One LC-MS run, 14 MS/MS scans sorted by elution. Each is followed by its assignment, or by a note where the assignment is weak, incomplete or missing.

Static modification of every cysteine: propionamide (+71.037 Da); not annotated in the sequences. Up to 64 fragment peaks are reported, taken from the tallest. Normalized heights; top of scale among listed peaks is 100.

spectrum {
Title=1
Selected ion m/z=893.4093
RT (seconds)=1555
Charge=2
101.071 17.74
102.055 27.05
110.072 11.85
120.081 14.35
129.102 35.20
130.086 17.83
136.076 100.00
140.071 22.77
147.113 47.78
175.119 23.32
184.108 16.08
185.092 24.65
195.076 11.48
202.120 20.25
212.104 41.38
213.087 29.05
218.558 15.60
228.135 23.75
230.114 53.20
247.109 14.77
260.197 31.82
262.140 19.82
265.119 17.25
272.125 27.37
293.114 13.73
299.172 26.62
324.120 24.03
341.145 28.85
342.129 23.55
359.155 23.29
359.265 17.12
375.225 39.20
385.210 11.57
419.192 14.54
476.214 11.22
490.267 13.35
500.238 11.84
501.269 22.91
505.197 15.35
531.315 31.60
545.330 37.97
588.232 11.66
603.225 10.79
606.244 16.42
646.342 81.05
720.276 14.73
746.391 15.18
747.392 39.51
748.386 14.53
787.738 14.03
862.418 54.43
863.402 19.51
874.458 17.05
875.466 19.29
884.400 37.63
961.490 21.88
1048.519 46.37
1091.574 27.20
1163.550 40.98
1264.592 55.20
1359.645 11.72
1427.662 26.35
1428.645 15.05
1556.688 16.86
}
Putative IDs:
  QTEYTDSVDSDGEVIK | very strong
Annotated peaks: 101.07: a_1+, 102.06: imm E, 129.10: y_1-H2O+, 130.09: y_1-NH3+, 136.08: imm Y, 147.11: y_1+, 202.12: a_2+, 212.10: b_2-H2O+, 213.09: b_2-NH3+, 230.11: b_2+, 247.11: int(YT-H2O), 260.20: y_2+, 265.12: int(YT), 293.11: int(EY), 341.15: b_3-H2O+, 342.13: b_3-NH3+, 359.16: b_3+, 359.27: y_3+, 505.20: b_4-NH3+, 545.33: y_5+, 606.24: b_5-NH3+, 720.28: b_6-H2O+, 747.39: y_7+, 862.42: y_8+, 884.40: precursor-H2O++, 961.49: y_9+, 1048.52: y_10+, 1163.55: y_11+, 1264.59: y_12+, 1427.66: y_13+, 1556.69: y_14+

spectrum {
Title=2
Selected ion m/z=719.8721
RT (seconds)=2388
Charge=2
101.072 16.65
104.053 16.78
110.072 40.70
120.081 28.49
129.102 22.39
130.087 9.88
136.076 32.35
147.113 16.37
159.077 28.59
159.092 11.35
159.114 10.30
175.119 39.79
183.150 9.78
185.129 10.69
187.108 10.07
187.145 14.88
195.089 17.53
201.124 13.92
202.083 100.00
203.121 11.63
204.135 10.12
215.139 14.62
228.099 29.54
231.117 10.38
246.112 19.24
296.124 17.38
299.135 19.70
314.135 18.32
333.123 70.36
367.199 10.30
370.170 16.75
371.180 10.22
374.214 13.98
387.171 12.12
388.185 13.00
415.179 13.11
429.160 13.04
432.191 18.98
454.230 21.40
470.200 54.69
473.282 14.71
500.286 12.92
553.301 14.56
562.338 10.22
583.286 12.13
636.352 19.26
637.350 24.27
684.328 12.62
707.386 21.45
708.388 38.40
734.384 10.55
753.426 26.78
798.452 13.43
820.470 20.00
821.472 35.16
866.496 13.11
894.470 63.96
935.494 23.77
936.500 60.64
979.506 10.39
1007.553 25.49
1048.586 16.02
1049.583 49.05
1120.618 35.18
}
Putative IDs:
  SNMVLPITIHGDAA | very strong
Annotated peaks: 104.05: imm M, 110.07: imm H, 202.08: b_2+, 333.12: b_3+, 432.19: b_4+, 470.20: y_5+, 562.34: int(PITIH), 583.29: y_6+, 684.33: y_7+, 894.47: y_9+, 1007.55: y_10+

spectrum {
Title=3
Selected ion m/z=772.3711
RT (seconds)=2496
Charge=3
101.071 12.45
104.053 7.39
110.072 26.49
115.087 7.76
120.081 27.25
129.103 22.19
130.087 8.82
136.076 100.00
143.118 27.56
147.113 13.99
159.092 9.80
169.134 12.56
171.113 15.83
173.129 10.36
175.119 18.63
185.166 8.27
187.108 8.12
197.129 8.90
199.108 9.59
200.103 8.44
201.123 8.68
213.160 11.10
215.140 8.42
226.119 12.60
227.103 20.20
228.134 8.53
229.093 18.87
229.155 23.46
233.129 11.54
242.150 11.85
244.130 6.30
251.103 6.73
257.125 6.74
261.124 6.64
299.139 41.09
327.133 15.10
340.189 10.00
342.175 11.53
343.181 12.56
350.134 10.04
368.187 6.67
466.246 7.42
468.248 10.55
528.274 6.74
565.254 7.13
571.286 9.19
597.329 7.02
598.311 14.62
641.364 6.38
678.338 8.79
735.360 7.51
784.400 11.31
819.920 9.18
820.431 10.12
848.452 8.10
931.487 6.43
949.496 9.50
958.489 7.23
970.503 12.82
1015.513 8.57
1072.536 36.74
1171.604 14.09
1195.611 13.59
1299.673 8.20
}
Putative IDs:
  YYADYPELQVGGPTYHWVR selected as M+1 | very strong
Annotated peaks: 101.07: imm Q, 110.07: imm H, 136.08: imm Y, 159.09: imm W, 175.12: y_1+, 299.14: a_2+, 327.13: b_2+, 340.19: int(PEL), 342.18: int(QVGG), 350.13: int(YAD), 468.25: int(PELQ), 597.33: y_4+, 819.92: y_14++, 958.49: y_7+, 1015.51: y_8+, 1072.54: y_9+, 1171.60: y_10+, 1299.67: y_11+

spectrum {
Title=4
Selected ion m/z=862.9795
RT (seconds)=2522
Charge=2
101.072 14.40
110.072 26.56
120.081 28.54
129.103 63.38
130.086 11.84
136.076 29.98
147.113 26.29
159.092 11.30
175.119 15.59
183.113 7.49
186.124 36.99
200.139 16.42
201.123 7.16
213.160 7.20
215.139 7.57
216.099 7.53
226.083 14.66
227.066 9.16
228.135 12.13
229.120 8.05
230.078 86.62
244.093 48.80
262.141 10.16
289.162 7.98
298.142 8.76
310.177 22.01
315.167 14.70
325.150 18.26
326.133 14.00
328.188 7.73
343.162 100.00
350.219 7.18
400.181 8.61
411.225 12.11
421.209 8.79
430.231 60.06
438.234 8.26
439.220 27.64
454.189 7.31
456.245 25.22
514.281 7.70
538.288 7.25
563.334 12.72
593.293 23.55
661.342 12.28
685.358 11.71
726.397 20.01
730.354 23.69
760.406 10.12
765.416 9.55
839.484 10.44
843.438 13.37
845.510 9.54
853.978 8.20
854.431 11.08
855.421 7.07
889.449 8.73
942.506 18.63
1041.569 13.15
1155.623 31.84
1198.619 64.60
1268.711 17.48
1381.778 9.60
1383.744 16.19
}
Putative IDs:
  QDVLINVVIHYPADK selected as M+1 | very strong
Annotated peaks: 101.07: a_1+, 110.07: imm H, 129.10: y_1-H2O+, 130.09: y_1-NH3+, 136.08: imm Y, 147.11: y_1+, 200.14: int(IN-CO), 213.16: int(VL), 216.10: a_2+, 226.08: b_2-H2O+, 227.07: b_2-NH3+, 228.14: int(IN), 244.09: b_2+, 262.14: y_2+, 315.17: a_3+, 325.15: b_3-H2O+, 326.13: b_3-NH3+, 328.19: int(DVL), 343.16: b_3+, 350.22: int(VIH), 430.23: y_4+, 438.23: b_4-H2O+, 439.22: b_4-NH3+, 456.25: b_4+, 593.29: y_5+, 730.35: y_6+, 765.42: b_7-NH3+, 843.44: y_7+, 942.51: y_8+, 1041.57: y_9+, 1155.62: y_10+, 1268.71: y_11+, 1381.78: y_12+

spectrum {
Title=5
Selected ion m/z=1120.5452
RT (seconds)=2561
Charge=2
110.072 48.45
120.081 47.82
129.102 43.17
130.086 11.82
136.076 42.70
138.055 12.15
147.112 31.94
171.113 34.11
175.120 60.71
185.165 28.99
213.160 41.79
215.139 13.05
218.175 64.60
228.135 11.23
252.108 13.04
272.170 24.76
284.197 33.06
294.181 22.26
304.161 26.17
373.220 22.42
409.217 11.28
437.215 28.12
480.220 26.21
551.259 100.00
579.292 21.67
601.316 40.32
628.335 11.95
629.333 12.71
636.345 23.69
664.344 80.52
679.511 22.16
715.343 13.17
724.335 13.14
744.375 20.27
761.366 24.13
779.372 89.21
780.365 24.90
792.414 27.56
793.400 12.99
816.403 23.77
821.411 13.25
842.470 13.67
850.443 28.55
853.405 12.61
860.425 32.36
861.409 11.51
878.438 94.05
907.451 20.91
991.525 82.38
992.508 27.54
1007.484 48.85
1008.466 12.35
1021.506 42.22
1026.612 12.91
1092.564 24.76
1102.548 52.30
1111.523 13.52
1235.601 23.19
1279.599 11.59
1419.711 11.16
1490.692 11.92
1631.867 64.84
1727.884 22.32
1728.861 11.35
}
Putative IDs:
  AVITATQM(+15.99)MESMITNPMPTR selected as M+1 | very weak
  AVITATQMM(+15.99)ESMITNPMPTR selected as M+1 | very weak
  AVITATQMMESM(+15.99)ITNPMPTR selected as M+1 | very weak
Annotated peaks (first sequence): 171.11: b_2+, 175.12: y_1+, 284.20: b_3+, 373.22: y_3+, 601.32: y_5+, 816.40: y_7+, 1111.52: precursor-NH3++

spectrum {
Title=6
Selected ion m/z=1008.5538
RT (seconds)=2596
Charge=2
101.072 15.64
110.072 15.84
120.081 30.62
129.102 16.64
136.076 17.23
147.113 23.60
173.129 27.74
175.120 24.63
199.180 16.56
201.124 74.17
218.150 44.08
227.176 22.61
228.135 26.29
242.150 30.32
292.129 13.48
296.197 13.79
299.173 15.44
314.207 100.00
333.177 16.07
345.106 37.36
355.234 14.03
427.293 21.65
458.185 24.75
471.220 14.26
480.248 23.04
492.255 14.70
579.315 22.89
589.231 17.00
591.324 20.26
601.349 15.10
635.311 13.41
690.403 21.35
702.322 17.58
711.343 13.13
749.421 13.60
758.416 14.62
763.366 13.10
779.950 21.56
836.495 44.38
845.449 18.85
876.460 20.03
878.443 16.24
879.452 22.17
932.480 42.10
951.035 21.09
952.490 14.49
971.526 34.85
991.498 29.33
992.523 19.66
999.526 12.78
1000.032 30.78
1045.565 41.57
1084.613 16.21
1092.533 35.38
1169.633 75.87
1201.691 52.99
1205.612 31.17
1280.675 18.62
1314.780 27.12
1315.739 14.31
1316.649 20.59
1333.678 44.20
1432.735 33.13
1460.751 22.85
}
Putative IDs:
  SLLLQYQPSHVAVVFDAK selected as M+1 | very strong
Annotated peaks: 101.07: imm Q, 110.07: imm H, 120.08: imm F, 129.10: y_1-H2O+, 136.08: imm Y, 147.11: y_1+, 173.13: a_2+, 201.12: b_2+, 218.15: y_2+, 296.20: b_3-H2O+, 314.21: b_3+, 333.18: y_3+, 355.23: int(LLQ), 427.29: b_4+, 480.25: y_4+, 492.26: int(PSHVA), 579.32: y_5+, 591.32: int(PSHVAV), 749.42: y_7+, 1169.63: y_11+, 1280.68: y_12-NH3+, 1460.75: y_13+

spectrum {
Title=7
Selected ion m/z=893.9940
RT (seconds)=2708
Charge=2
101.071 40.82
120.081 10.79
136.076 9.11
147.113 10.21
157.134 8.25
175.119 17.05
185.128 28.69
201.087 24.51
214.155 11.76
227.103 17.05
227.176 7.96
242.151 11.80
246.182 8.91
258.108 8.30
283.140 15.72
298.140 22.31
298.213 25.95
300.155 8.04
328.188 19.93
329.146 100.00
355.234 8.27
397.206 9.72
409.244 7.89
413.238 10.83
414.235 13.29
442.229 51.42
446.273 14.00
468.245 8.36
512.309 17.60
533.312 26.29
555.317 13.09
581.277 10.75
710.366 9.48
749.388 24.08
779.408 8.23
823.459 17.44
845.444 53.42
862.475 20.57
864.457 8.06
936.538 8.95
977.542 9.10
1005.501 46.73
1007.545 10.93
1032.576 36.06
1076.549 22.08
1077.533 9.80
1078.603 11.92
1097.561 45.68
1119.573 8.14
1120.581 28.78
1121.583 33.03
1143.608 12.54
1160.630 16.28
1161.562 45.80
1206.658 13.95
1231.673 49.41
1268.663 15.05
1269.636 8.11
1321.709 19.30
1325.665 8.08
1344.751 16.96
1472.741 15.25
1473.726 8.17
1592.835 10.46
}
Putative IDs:
  AEQLIAQGIITDGMVVK selected as M+1 | very strong
Annotated peaks: 101.07: imm Q, 147.11: y_1+, 201.09: b_2+, 246.18: y_2+, 298.21: int(LIA), 329.15: b_3+, 355.23: int(QLI), 414.24: a_4+, 442.23: b_4+, 533.31: y_5+, 555.32: b_5+, 749.39: y_7+, 845.44: y_8-NH3+, 862.48: y_8+, 1032.58: y_10+, 1143.61: y_11-NH3+, 1160.63: y_11+, 1231.67: y_12+, 1344.75: y_13+

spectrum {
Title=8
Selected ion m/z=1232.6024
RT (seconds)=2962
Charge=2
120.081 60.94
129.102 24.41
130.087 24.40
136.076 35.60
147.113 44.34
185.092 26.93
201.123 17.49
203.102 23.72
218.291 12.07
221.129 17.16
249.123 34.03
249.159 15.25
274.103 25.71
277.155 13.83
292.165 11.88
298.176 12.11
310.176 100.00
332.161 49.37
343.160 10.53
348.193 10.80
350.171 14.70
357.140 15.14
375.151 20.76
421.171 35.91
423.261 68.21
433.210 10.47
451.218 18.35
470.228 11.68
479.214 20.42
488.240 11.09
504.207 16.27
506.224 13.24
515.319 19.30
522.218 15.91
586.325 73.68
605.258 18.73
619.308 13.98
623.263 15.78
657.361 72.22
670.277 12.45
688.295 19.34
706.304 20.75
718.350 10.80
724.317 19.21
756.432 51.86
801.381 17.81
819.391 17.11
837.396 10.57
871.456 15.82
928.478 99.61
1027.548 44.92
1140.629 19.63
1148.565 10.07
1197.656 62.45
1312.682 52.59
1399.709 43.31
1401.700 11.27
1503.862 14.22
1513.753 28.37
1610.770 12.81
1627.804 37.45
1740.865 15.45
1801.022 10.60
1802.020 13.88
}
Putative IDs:
  TTFTGDTLNNSN(+0.98)GLVGDVAYLYK | very strong
Annotated peaks: 120.08: imm F, 129.10: y_1-H2O+, 130.09: y_1-NH3+, 136.08: imm Y, 147.11: y_1+, 185.09: b_2-H2O+, 203.10: b_2+, 221.13: int(TF-CO), 249.12: int(TF), 249.16: int(YL-CO), 274.10: int(TGD), 277.16: int(YL), 292.17: y_2-H2O+, 310.18: y_2+, 332.16: b_3-H2O+, 343.16: int(GDVA), 348.19: int(AYL), 350.17: b_3+, 375.15: int(TGDT), 421.17: int(FTGD), 423.26: y_3+, 433.21: b_4-H2O+, 451.22: b_4+, 586.33: y_4+, 605.26: b_6-H2O+, 623.26: b_6+, 657.36: y_5+, 706.30: b_7-H2O+, 724.32: b_7+, 756.43: y_6+, 819.39: b_8-H2O+, 837.40: b_8+, 871.46: y_7+, 928.48: y_8+, 1027.55: y_9+, 1140.63: y_10+, 1197.66: y_11+, 1312.68: y_12+, 1399.71: y_13+, 1513.75: y_14+, 1610.77: y_15-NH3+, 1627.80: y_15+, 1740.87: y_16+

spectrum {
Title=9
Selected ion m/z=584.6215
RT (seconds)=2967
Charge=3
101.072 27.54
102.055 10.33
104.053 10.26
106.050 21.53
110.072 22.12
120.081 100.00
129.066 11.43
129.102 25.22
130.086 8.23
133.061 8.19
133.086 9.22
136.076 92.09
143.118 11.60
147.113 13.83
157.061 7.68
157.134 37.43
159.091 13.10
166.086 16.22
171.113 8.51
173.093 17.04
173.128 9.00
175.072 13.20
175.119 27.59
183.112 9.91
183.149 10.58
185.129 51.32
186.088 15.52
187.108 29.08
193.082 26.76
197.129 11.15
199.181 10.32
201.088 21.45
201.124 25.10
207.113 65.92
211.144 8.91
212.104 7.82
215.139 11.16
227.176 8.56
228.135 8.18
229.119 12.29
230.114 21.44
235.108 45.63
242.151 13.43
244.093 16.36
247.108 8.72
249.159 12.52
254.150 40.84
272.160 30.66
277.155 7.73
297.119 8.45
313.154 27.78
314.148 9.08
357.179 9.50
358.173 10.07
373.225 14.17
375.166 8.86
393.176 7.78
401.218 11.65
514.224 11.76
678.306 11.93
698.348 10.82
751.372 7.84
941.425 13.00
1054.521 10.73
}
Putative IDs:
  AEGQQALDQLYTQLSS | moderate
Annotated peaks: 101.07: imm Q, 102.06: imm E, 106.05: y_1+, 136.08: imm Y, 173.09: a_2+, 175.07: y_2-H2O+, 193.08: y_2+, 201.09: b_2+, 230.11: a_3+, 314.15: int(GQQ), 357.18: int(LDQ), 375.17: int(YTQ-H2O), 393.18: int(YTQ), 514.22: b_5+, 698.35: b_7+, 941.43: b_9+, 1054.52: b_10+

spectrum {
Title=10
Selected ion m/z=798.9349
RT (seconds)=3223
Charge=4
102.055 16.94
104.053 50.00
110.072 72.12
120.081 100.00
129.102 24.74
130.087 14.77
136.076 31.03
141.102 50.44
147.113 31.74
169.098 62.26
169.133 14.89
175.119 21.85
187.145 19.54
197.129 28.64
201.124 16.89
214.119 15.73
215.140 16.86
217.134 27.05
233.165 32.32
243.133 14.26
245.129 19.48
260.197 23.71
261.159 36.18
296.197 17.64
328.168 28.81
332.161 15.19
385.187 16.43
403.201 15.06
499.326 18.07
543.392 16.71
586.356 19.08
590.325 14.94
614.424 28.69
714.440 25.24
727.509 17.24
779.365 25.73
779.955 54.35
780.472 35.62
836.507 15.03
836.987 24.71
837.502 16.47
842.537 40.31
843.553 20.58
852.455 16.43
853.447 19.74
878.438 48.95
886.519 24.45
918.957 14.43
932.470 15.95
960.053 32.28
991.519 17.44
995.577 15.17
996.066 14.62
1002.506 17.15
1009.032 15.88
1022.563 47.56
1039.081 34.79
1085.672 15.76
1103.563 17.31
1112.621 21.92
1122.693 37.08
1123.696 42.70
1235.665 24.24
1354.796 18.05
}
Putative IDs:
  MPVVPLHGWLPDAHSQAPTAGSVDLAGILLK selected as M+2 | strong
Annotated peaks: 104.05: imm M, 110.07: imm H, 129.10: y_1-H2O+, 130.09: y_1-NH3+, 147.11: y_1+, 187.15: y_3++, 260.20: y_2+, 296.20: int(PVV), 328.17: b_3+, 543.39: y_5+, 614.42: y_6+, 727.51: y_7+, 842.54: y_8+, 1354.80: y_14+

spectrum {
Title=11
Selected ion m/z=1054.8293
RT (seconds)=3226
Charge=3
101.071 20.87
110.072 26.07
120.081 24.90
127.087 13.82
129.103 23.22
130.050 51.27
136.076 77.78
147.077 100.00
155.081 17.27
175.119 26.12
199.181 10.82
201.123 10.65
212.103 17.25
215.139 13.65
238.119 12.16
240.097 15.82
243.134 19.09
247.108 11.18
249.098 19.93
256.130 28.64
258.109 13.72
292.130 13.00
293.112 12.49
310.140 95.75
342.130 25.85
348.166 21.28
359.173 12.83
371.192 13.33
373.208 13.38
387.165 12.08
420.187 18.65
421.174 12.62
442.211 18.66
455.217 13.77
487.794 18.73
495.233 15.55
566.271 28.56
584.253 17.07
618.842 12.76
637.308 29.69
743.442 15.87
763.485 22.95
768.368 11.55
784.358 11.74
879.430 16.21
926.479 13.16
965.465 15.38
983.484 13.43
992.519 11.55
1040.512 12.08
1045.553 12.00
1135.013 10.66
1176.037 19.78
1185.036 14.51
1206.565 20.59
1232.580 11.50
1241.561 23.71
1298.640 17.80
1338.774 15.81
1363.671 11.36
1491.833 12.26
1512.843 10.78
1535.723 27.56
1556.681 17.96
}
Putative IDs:
  GPTMMIDEDTHSQLKPEDIETLLEQYQ selected as M+1 | strong
Annotated peaks: 101.07: imm Q, 110.07: imm H, 127.09: a_2+, 130.05: y_1-NH3+, 136.08: imm Y, 147.08: y_1+, 155.08: b_2+, 215.14: int(TL), 238.12: b_3-H2O+, 240.10: int(EQ-H2O), 243.13: int(IE), 256.13: b_3+, 258.11: int(EQ), 292.13: y_2-H2O+, 293.11: y_2-NH3+, 310.14: y_2+, 342.13: int(PED), 371.19: int(LEQ), 420.19: y_3-H2O+, 421.17: y_3-NH3+, 455.22: int(PEDI), 584.25: int(PEDIE), 1176.04: b_21-H2O++, 1185.04: b_21++, 1232.58: b_22-H2O++, 1556.68: b_14+

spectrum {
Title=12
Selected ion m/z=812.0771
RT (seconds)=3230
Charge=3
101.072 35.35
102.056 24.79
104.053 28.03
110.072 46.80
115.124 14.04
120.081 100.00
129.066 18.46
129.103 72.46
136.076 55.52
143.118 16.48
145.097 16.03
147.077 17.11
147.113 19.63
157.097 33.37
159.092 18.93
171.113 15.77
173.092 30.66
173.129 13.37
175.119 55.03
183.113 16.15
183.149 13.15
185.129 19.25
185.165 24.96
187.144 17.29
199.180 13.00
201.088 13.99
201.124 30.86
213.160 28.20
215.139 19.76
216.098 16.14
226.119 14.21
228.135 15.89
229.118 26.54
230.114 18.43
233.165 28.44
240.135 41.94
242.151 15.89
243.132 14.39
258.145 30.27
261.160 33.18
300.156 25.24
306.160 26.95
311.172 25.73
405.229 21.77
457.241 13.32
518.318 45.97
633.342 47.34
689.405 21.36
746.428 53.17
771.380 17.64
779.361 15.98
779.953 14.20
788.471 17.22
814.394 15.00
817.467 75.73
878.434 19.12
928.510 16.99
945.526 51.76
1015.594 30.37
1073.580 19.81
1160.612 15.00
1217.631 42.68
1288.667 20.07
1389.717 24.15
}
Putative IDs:
  GVTAGAEEVMVTAGSQQALDLVMR selected as M+1 | very strong
Annotated peaks: 101.07: imm Q, 102.06: imm E, 104.05: imm M, 129.07: int(AG), 129.10: a_2+, 145.10: int(TA-CO), 157.10: b_2+, 173.09: int(TA), 173.13: int(VT-CO), 175.12: y_1+, 183.11: int(VT-H2O), 185.13: int(AL), 185.17: int(LV-CO), 201.09: int(AE), 201.12: int(VT), 213.16: int(LV), 216.10: int(SQ), 229.12: int(EV), 230.11: int(TAG), 240.14: b_3-H2O+, 258.15: b_3+, 300.16: int(ALD), 306.16: y_2+, 311.17: b_4-H2O+, 405.23: y_3+, 457.24: b_6+, 518.32: y_4+, 633.34: y_5+, 746.43: y_6+, 814.39: b_9+, 817.47: y_7+, 945.53: y_8+, 1073.58: y_9+, 1160.61: y_10+, 1217.63: y_11+, 1288.67: y_12+, 1389.72: y_13+

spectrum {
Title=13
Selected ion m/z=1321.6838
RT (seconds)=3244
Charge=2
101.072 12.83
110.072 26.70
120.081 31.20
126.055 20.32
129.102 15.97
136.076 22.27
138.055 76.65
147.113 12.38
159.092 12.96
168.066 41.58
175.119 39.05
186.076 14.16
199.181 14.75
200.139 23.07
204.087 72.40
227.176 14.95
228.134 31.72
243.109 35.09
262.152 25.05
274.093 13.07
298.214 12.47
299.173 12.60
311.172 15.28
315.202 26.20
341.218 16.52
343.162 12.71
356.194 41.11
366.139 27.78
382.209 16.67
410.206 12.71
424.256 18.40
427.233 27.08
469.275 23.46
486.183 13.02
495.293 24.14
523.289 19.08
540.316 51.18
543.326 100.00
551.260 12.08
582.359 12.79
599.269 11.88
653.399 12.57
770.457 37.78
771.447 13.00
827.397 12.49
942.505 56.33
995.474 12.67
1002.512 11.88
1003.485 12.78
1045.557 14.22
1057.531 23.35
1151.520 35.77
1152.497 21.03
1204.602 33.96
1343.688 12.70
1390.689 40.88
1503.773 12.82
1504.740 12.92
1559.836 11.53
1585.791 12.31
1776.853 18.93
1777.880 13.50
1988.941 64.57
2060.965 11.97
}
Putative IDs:
  LIGGQLAPDSGEIWFDGDNIPALSR selected as M+1 | strong
Annotated peaks: 101.07: imm Q, 120.08: imm F, 159.09: imm W, 175.12: y_1+, 199.18: a_2+, 227.18: b_2+, 228.13: int(IGG), 243.11: int(GGQ), 262.15: y_2+, 299.17: int(GQL), 341.22: b_4+, 343.16: int(DNI), 356.19: int(IGGQ), 469.28: b_5+, 486.18: int(PDSGE), 543.33: y_5+, 582.36: b_6+, 599.27: int(PDSGEI), 653.40: b_7+, 770.46: y_7+, 942.51: y_9+, 1057.53: y_10+, 1204.60: y_11+, 1390.69: y_12+, 1503.77: y_13+, 1776.85: y_16+, 1988.94: y_18+

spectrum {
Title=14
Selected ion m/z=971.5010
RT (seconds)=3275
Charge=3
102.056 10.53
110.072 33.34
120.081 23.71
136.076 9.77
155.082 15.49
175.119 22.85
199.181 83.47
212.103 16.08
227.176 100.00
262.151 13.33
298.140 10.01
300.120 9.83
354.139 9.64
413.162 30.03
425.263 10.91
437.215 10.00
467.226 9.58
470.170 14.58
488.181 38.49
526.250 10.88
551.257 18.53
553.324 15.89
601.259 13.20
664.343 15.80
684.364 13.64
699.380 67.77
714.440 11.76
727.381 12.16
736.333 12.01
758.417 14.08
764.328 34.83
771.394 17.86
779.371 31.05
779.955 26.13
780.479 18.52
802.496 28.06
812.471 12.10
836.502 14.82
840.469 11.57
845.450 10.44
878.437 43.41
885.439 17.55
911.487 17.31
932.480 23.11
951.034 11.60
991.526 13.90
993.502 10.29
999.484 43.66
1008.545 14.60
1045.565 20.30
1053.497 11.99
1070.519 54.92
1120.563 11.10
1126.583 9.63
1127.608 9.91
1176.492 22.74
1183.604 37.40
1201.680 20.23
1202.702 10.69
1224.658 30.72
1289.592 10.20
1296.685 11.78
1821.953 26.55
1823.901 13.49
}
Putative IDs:
  IIVPGMSDIYPAEDLLLANNSMGAHLR selected as M+2 | strong
Annotated peaks: 102.06: imm E, 110.07: imm H, 136.08: imm Y, 175.12: y_1+, 199.18: a_2+, 227.18: b_2+, 298.14: int(PAE), 425.26: y_3+, 488.18: int(PGMSD), 526.25: int(PAEDL), 553.32: y_5+, 684.36: y_6+, 771.39: y_7+, 885.44: y_8+, 999.48: y_9+, 1053.50: y_10-NH3+, 1070.52: y_10+, 1183.60: y_11+, 1296.69: y_12+

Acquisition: The sample was digested using trypsin. The peptides were measured on Q Exactive.